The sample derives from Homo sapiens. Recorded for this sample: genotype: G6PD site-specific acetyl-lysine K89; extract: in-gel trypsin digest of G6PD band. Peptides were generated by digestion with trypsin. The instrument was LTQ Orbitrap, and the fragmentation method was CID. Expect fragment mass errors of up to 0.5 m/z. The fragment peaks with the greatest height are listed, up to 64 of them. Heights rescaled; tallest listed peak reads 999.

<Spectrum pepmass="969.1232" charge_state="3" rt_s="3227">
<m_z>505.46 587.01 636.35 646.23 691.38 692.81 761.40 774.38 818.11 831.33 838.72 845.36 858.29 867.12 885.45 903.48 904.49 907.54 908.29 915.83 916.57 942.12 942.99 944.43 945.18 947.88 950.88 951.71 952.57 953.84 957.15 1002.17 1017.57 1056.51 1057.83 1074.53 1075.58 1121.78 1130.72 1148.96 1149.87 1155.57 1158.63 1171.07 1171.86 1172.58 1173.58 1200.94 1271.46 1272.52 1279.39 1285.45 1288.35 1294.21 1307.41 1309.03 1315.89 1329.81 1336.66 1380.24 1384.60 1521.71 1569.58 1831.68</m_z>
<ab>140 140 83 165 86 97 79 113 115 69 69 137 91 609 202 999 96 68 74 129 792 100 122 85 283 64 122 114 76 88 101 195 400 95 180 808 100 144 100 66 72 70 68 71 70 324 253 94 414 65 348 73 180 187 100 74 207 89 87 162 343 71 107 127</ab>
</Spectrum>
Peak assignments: 505.46 y5, 691.38 y7, 903.48 y9, 1017.57 y10, 1074.53 y11, 1336.66 y13, 1521.71 y15, 761.40 y15²⁺, 818.11 y16²⁺, 1130.72 y22²⁺, 1288.35 y25²⁺, 646.23 b5, 774.38 b6, 845.36 b7, 1172.58 b10, 1271.46 b11, 636.35 b11²⁺, 1384.60 b12, 1569.58 b14, 867.12 b15²⁺, 916.57 b16²⁺, 945.18 b17²⁺, 1002.17 b18²⁺, 1200.94 b22²⁺, 1294.21 b24²⁺, 1329.81 b25²⁺, 1380.24 b26²⁺, 885.45 y9-H2O, 1121.78 y22-H2O²⁺, 1171.07 y23-H2O²⁺, 1279.39 y25-H2O²⁺, 907.54 b16-H2O²⁺, 1056.51 b9-NH3 or y11-H2O, 904.49 y9 iso1, 1075.58 y11 iso1, 1272.52 b11 iso1
Proposed sequence: (cam)-C(cam)ISEVQANNVVLGQYVGNPDGEGEATK
Estimated probability: 35%
Alternative assignments: C(cam)ISE(cam)VQANNVVLGQYVGNPDGEGEATK [30%]
Neutral mass: 2904.348 Da